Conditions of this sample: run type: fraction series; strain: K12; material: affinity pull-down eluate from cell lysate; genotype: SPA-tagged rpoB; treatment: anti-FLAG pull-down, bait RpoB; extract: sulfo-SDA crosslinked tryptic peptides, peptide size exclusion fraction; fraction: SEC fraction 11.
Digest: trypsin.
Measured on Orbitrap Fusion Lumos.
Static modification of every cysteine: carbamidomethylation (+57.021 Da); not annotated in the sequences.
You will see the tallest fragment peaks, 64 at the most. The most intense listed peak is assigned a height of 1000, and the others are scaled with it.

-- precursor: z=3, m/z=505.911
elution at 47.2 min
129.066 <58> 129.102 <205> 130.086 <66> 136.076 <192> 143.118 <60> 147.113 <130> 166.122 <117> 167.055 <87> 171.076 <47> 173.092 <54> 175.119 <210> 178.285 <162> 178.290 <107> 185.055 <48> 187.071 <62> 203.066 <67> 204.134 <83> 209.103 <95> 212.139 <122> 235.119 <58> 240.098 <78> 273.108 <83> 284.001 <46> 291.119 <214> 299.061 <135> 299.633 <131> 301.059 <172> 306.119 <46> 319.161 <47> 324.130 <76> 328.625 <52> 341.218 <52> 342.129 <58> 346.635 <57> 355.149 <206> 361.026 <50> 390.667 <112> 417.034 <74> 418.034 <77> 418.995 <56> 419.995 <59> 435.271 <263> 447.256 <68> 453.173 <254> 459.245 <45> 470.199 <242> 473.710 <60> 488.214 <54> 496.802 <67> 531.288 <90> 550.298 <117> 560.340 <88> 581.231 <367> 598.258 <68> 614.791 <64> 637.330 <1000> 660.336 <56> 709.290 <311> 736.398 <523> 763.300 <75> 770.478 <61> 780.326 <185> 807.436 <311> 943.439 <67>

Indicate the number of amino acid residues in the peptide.
13 residues long.

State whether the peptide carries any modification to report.
No, there is none to report.

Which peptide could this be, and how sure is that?
HADEQQAVSDFIR
Assignment confidence: 0.99
Other candidates: -

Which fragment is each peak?
* 175.119 = y1 +R
* 435.271 = y3 +FI
* 550.298 = y4 +D
* 637.330 = y5 +S
* 736.398 = y6 +V
* 807.436 = y7 +A
* 209.103 = b2 +HA
* 324.130 = b3 +D
* 453.173 = b4 +E
* 581.231 = b5 +Q
* 291.119 = b5++
* 709.290 = b6 +Q
* 355.149 = b6++
* 780.326 = b7 +A
* 390.667 = b7++
* 459.245 = y8-H2O++
* 306.119 = b3-H2O
* 346.635 = b6-NH3++
* 763.300 = b7-NH3
* 185.055 = int SD-H2O
* 187.071 = int AD
* 203.066 = int SD

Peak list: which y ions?
y1, y3, y4, y5, y6 and y7.

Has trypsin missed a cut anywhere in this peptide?
No.

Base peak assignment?
The peak at m/z 637.330 is y5: the last 5 residues (SDFIR), charge 1+.

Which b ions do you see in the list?
b2, b3, b4, b5, b6 and b7.